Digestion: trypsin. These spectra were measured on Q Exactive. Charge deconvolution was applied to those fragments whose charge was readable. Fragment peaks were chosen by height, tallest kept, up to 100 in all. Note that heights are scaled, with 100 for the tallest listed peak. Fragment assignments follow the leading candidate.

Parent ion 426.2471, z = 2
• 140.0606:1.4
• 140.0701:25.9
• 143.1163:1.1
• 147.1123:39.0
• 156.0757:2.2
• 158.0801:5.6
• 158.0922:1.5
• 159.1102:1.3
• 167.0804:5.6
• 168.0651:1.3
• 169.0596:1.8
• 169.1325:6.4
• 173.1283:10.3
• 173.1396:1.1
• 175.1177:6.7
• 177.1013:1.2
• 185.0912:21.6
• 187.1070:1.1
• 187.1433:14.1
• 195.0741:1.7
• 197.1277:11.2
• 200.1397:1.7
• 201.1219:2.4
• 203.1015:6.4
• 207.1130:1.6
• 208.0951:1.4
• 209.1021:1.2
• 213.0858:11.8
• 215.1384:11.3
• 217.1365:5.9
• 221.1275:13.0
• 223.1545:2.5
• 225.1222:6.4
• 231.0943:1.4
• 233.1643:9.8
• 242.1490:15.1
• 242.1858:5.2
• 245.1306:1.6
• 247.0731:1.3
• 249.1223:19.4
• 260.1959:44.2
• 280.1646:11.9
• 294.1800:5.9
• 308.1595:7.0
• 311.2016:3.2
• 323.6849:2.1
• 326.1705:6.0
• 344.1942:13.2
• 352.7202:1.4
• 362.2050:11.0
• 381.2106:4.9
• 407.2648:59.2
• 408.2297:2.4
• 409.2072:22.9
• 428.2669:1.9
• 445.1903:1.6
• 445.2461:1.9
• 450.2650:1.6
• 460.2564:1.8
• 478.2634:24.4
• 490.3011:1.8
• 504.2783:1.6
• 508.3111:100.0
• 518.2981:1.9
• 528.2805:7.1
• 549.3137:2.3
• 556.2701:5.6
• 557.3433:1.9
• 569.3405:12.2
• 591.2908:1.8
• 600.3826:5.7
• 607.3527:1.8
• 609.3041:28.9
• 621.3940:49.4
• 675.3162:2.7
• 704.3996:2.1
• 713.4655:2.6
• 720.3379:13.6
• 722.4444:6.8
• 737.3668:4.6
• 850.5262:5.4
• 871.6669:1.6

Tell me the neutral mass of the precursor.
Using (m/z − 1.00728) × 2, the mass is 850.480 Da.

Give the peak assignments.
y1 +K 147.1123; y2 +L 260.1959; y3 +F 407.2648; y4 +T 508.3111; y5 +L 621.3940; y5++ 311.2016; y6 +T 722.4444; b2 +ET 231.0943; y2-H2O 242.1858; y4-H2O 490.3011; y6-H2O++ 352.7202; b2-H2O 213.0858; b3-H2O 326.1705; a2 203.1015; int(TL-CO) 187.1433; int(TL-H2O) 197.1277; int(TL) 215.1384; int(TF-CO) 221.1275; int(TF) 249.1223; int(LTF-H2O) 344.1942; int(LTF) 362.2050

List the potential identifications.
ETLTFLK (very high)

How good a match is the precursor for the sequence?
Using the theoretical m/z of 426.2473, one obtains an error of -0.4 ppm.

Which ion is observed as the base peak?
m/z: 508.3111 | Ion: y4 | Description: the last 4 residues (TFLK), charge 1+

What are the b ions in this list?
b2.

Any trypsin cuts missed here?
Missed sites: 0.